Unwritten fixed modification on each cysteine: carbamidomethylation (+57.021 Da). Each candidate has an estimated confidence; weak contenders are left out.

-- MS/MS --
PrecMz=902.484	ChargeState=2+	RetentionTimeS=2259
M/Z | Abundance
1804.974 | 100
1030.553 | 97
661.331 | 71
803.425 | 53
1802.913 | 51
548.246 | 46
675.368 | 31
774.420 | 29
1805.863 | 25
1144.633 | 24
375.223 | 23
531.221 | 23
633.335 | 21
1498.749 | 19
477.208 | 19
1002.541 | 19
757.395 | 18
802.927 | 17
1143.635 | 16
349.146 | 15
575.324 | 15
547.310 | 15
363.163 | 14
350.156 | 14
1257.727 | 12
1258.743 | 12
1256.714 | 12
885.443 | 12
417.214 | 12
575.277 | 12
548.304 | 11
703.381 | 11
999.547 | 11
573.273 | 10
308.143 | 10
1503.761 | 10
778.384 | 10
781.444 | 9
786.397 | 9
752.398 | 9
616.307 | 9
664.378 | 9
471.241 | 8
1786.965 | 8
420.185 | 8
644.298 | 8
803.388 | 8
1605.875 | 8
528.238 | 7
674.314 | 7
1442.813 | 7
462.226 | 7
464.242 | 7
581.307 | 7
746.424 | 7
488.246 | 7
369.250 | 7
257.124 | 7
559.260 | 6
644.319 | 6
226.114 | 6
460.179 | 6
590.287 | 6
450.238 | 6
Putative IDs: {"AQYNALIQVQQATLDK": "confident, 99%"}
Elemental formula: C79H130N22O26
Calculated mass: 1802.9527 Da
Share of listed intensity explained: 51%
Cleavages seen: 10 of 15
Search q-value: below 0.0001
Source protein: Sensor protein DivL (divL, Q9RQQ9)
Position in protein: 398-413
Protein's organism: Caulobacter vibrioides
Interpreted peaks: 375.223 y3 +LDK | 547.310 y5 +AT | 675.368 y6 +Q | 803.425 y7 +Q | 1030.553 y9 +QV | 1143.635 y10 +I | 1256.714 y11 +L | 664.378 y12²⁺ +A | 802.927 y14²⁺ +YN | 363.163 b3 +AQY | 477.208 b4 +N | 548.246 b5 +A | 661.331 b6 +L | 774.420 b7 +I | 786.397 y7-NH3 | 460.179 b4-NH3 | 531.221 b5-NH3 | 644.298 b6-NH3 | 757.395 b7-NH3 | 885.443 b8-NH3 | 633.335 a6 | 746.424 a7 | 257.124 int(QQ) | 1257.727 y11 M+1

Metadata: The biological material was derived from Caulobacter vibrioides NA1000. Recorded for this sample: strain: NA1000; material: whole cells. Proteolysis: trypsin. Instrument: timsTOF Pro.